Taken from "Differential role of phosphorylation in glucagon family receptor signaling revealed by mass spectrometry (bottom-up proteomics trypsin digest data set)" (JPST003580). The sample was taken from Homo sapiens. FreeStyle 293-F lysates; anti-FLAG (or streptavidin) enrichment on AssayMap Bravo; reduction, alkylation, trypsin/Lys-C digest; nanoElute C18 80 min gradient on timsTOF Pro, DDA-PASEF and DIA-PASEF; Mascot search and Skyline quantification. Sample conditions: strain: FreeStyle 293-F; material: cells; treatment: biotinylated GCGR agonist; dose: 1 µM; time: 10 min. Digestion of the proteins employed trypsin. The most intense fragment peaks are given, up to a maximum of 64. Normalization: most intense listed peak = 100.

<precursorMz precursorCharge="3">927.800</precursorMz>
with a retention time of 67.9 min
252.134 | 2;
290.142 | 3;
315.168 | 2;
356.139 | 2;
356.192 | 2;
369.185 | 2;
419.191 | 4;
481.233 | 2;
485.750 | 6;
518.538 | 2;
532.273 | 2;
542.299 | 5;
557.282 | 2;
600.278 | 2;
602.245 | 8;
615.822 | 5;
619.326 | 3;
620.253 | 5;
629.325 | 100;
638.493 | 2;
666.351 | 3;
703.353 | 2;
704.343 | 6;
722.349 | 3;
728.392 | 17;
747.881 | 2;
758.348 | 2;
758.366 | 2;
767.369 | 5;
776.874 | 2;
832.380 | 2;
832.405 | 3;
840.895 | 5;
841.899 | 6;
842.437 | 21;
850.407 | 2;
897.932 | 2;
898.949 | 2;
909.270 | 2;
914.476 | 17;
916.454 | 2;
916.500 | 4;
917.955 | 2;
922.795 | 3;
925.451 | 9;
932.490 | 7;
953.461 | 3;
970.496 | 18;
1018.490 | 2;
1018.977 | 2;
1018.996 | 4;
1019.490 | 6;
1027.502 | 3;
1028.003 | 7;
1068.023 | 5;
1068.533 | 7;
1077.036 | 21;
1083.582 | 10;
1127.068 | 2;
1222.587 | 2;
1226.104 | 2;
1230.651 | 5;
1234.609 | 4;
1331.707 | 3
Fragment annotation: {"y2": 290.14, "y3": 419.19, "y4": 532.27, "y5": 629.33, "y6": 728.39, "y7": 842.44, "y8": 970.50, "y8++": 485.75, "y9": 1083.58, "y9++": 542.30, "y10": 1230.65, "y10++": 615.82, "y11": 1331.71, "y11++": 666.35, "y12++": 747.88, "y15++": 925.45, "b2": 315.17, "b5": 722.35, "b7": 932.49, "b16++": 1027.50, "b17++": 1077.04, "y6-NH3++": 356.19, "y8-NH3": 953.46, "y15-H2O++": 916.45, "b4-H2O": 557.28, "b5-H2O": 704.34, "b7-H2O": 914.48, "b12-H2O++": 767.37, "b13-H2O++": 840.90, "b14-NH3++": 897.93, "b16-H2O++": 1018.49, "b16-NH3++": 1018.98, "b17-H2O++": 1068.02, "b17-NH3++": 1068.53, "PEEYT internal": 620.25, "b16-H2O++ 13C": 1019.00, "b16-H2O++ 13C2": 1019.49, "b16++ 13C": 1028.00}
Peptide matches:
1. (+57.02)-EKPYFPIPEEYTFIQNVPLEDR	60%
2. E(+57.02)KPYFPIPEEYTFIQNVPLEDR	5%
3. something unlisted	35%